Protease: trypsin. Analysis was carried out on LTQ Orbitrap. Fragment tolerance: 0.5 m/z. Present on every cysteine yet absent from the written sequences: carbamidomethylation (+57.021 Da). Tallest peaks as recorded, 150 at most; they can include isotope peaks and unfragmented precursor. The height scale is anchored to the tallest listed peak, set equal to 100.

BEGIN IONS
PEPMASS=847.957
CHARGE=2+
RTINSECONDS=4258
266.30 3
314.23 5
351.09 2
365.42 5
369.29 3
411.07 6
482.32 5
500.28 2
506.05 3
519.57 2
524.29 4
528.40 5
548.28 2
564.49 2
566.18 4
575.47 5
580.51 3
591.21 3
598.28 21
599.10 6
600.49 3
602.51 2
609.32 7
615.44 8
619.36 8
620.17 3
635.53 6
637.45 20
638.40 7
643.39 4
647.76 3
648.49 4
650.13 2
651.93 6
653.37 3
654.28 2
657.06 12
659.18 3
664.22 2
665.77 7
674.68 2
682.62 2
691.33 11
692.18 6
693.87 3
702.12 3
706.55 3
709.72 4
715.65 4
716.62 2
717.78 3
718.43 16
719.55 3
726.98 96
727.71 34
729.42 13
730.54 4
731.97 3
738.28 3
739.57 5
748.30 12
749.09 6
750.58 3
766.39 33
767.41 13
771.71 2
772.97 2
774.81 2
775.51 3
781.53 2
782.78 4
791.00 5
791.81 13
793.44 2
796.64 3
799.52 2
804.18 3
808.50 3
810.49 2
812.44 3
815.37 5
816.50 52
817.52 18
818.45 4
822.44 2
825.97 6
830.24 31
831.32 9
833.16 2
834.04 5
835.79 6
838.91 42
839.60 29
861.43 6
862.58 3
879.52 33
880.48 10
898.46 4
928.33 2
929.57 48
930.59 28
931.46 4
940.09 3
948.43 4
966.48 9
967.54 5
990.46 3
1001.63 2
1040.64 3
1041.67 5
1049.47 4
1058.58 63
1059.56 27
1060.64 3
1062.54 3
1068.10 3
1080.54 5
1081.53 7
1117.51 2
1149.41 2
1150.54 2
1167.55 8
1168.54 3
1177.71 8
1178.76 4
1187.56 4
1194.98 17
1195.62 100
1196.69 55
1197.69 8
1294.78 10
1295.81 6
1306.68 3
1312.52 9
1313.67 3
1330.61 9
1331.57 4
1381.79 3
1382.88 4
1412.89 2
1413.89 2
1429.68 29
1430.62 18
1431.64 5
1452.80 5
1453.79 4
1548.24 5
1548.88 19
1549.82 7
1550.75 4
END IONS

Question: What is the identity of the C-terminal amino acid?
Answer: Residue: lysine (K).

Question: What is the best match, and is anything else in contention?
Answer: IEASVHEISNSYVLK(+6)
Match confidence: 99%
Lower-ranked matches: none

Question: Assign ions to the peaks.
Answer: y(2) +LK(+6) (266.30), y(3) +V (365.42), y(4) +Y (528.40), y(5) +S (615.44), y(6) +N (729.42), y(7) +S (816.50), y(8) +I (929.57), y(9) +E (1058.58), y(10) +H (1195.62), y(11) +V (1294.78), y(12) +S (1381.79), y(12)^2 (691.33), y(13) +A (1452.80), y(13)^2 (726.98), b(3) +IEA (314.23), b(5) +SV (500.28), b(6) +H (637.45), b(7) +E (766.39), b(8) +I (879.52), b(9) +S (966.48), b(10) +N (1080.54), b(11) +S (1167.55), b(12) +Y (1330.61), b(13) +V (1429.68), y(9)-H2O (1040.64), y(10)-H2O (1177.71), b(5)-H2O (482.32), b(6)-H2O (619.36), b(7)-H2O (748.30), b(8)-H2O (861.43), b(10)-H2O (1062.54), b(11)-NH3 (1150.54), a(6) (609.32), y(10)^2 or y(5)-NH3 (598.28), parent-H2O^2 (838.91), b(6)-H2O+i (620.17), b(6)+i (638.40), y(6)+i (730.54), b(7)+i (767.41), y(7)+i (817.52), b(8)-H2O+i (862.58), b(8)+i (880.48), y(8)+i (930.59), b(9)+i (967.54), y(9)+i (1059.56), b(11)+i (1168.54), y(10)-H2O+i (1178.76), y(10)+i (1196.69), y(11)+i (1295.81), b(12)+i (1331.57), b(13)+i (1430.62), y(13)+i (1453.79)

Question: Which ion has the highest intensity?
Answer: Ion y(10) is the peak at m/z 1195.62: the last 10 residues (HEISNSYVLK), charge 1+.

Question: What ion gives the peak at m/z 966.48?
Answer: m/z 966.48 is assigned as b(9), that is, the first 9 residues (IEASVHEIS), charge 1+.

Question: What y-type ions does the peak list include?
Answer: y2, y3, y4, y5, y6, y7, y8, y9, y10, y11, y12 and y13.

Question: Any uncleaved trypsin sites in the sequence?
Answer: No site was missed.